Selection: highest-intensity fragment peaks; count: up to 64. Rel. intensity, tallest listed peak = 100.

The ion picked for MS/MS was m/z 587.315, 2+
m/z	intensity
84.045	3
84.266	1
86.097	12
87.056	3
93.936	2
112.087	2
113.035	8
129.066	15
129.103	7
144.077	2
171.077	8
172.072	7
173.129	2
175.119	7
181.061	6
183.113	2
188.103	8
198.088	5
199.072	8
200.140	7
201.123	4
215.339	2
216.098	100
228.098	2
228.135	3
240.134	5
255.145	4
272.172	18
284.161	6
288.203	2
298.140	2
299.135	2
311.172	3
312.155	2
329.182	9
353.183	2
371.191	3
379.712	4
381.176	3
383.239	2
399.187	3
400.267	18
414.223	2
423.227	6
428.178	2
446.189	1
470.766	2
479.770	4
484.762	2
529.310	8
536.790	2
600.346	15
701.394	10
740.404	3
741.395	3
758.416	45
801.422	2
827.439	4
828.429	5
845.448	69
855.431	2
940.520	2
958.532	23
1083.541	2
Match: TNLSGTAEKPR, very strong, 99%
Modifications: none
Elemental formula: C48H84N16O18
Monoisotopic mass: 1172.6149 Da
Observed mass: 1172.615 Da
Order not fixed by the main ion series: none
Matched peaks: 175.119 = y1 | 272.172 = y2 | 400.267 = y3 | 529.310 = y4 | 600.346 = y5 | 701.394 = y6 | 758.416 = y7 | 379.712 = y7^2+ | 845.448 = y8 | 423.227 = y8^2+ | 958.532 = y9 | 479.770 = y9^2+ | 536.790 = y10^2+ | 216.098 = b2 | 329.182 = b3 | 255.145 = y2-NH3 | 383.239 = y3-NH3 | 740.404 = y7-H2O | 741.395 = y7-NH3 | 827.439 = y8-H2O | 828.429 = y8-NH3 | 414.223 = y8-H2O^2+ | 940.520 = y9-H2O | 470.766 = y9-H2O^2+ | 198.088 = b2-H2O | 199.072 = b2-NH3 | 311.172 = b3-H2O | 312.155 = b3-NH3 | 399.187 = b4-NH3 | 188.103 = a2 | 173.129 = internal LS-CO | 183.113 = internal LS-H2O | 200.140 = internal NL-CO | 201.123 = internal LS | 228.135 = internal NL | 84.045 = Imm-E-H2O | 86.097 = Imm-L/I | 87.056 = Imm-N | 112.087 = Imm-R-NH3

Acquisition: Taxon: Staphylococcus aureus. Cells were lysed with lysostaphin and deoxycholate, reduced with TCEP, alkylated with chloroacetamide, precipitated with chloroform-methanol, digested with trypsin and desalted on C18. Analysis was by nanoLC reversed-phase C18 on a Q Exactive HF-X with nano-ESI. Sample details: strain: SA191REV (sequence type 239); material: cells; medium: LB. Protein cleavage by trypsin.